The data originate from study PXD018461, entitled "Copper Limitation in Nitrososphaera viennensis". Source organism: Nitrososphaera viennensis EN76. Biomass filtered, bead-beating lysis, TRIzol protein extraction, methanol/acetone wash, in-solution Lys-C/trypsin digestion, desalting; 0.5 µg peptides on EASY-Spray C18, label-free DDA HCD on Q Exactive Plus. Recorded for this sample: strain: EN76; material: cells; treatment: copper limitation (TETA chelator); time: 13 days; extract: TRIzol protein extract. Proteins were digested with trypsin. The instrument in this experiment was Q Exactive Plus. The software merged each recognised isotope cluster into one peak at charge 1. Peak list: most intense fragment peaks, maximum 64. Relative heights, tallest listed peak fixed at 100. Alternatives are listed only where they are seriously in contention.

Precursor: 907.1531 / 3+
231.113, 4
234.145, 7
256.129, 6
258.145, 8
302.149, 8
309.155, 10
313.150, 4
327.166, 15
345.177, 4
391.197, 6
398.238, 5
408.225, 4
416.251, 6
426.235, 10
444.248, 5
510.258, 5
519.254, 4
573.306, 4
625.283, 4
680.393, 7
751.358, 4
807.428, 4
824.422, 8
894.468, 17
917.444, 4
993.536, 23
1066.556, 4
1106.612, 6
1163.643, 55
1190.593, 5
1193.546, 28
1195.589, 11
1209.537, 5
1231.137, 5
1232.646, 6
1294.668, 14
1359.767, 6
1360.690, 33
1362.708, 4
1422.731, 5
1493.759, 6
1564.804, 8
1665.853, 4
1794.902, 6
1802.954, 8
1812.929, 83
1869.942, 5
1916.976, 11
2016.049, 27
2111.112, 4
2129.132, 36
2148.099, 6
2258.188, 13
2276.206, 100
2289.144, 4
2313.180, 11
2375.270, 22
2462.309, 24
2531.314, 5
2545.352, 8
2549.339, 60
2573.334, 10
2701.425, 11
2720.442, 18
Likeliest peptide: GISSVFIVDRDGNPVGIVSERDFIK (prob. 99%)
Mods: none
Calculated mass: 2718.4341 Da
Explained intensity: 61%
Bond coverage: 15 of 24
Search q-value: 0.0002
Taxon: Nitrososphaera viennensis
Fragment assignments:
231.113, 4 [unassigned]
234.145, 7 [unassigned]
256.129, 6 [unassigned]
258.145, 8 [b3]
302.149, 8 [unassigned]
309.155, 10 [unassigned]
313.150, 4 [unassigned]
327.166, 15 [b4-18]
345.177, 4 [b4]
391.197, 6 [unassigned]
398.238, 5 [unassigned]
408.225, 4 [unassigned]
416.251, 6 [a5]
426.235, 10 [b5-18]
444.248, 5 [b5]
510.258, 5 [unassigned]
519.254, 4 [unassigned]
573.306, 4 [b6-18]
625.283, 4 [unassigned]
680.393, 7 [unassigned]
751.358, 4 [unassigned]
807.428, 4 [y6]
824.422, 8 [unassigned]
894.468, 17 [y7]
917.444, 4 [unassigned]
993.536, 23 [y8]
1066.556, 4 [unassigned]
1106.612, 6 [y9]
1163.643, 55 [y10]
1190.593, 5 [unassigned]
1193.546, 28 [unassigned]
1195.589, 11 [unassigned]
1209.537, 5 [unassigned]
1231.137, 5 [unassigned]
1232.646, 6 [unassigned]
1294.668, 14 [unassigned]
1359.767, 6 [y12]
1360.690, 33 [b13]
1362.708, 4 [unassigned]
1422.731, 5 [unassigned]
1493.759, 6 [unassigned]
1564.804, 8 [unassigned]
1665.853, 4 [unassigned]
1794.902, 6 [unassigned]
1802.954, 8 [unassigned]
1812.929, 83 [unassigned]
1869.942, 5 [unassigned]
1916.976, 11 [y17]
2016.049, 27 [y18]
2111.112, 4 [y19-18]
2129.132, 36 [y19]
2148.099, 6 [unassigned]
2258.188, 13 [y20-18]
2276.206, 100 [y20]
2289.144, 4 [unassigned]
2313.180, 11 [b22]
2375.270, 22 [y21]
2462.309, 24 [y22]
2531.314, 5 [y23-18]
2545.352, 8 [a24]
2549.339, 60 [y23]
2573.334, 10 [b24]
2701.425, 11 [unassigned]
2720.442, 18 [unassigned]